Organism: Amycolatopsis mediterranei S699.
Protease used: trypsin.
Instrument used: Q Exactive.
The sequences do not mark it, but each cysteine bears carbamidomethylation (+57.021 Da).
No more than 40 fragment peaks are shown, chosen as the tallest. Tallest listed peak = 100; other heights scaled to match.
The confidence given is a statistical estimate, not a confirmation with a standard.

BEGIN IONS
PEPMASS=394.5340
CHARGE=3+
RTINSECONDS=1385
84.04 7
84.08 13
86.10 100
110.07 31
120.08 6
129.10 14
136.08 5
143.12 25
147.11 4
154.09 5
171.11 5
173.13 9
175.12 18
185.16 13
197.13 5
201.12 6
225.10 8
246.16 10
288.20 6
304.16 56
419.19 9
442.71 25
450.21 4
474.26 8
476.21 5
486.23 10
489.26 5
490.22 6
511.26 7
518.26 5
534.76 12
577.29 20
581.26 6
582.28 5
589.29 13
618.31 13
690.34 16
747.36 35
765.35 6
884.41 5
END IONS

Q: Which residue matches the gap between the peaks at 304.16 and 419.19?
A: Gap 115.03: aspartate (D), residue mass 115.03.

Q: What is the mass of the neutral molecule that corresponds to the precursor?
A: 1180.580 Da, where the mass equals 3 times (m/z − 1.00728).

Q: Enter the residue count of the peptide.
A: 11 residues.

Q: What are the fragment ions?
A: {"86.10": "imm(L/I)", "304.16": "y2", "747.36": "y7", "110.07": "imm(H)", "442.71": "y8^2", "175.12": "y1", "690.34": "y6", "534.76": "y10^2", "486.23": "y9^2", "173.13": "internal TV-CO", "419.19": "y3", "225.10": "internal SH", "84.04": "imm(E-H2O)", "201.12": "internal TV", "518.26": "y4", "450.21": "internal PSHGA"}

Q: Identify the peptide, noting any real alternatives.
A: IPSHGATVDER
Match confidence: confident, 99%
Could also be: -

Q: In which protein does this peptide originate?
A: ESX secretion-associated protein EspG (RAM_44895, A0A9R0P6Y1), residues 30 to 40.